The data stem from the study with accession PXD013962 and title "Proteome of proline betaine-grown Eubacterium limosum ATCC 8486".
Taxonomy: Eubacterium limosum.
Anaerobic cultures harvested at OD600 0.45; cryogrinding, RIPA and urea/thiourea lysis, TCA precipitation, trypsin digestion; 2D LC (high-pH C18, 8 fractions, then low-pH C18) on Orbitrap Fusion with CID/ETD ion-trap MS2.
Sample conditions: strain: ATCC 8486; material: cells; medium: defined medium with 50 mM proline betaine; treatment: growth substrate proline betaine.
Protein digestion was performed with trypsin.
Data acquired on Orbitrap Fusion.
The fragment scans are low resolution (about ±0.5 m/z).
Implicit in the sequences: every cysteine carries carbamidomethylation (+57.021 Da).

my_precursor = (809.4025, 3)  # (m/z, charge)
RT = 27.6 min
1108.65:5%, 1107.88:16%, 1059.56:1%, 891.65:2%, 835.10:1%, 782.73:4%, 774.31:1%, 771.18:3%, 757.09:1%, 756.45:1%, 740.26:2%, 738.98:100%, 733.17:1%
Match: VIPGFMIQGGCPSGTGTGGPGHTIK
Match probability: 60%
Measured neutral mass: 2425.186 Da
Fragment matches:
738.98 y23+++
1107.88 y23++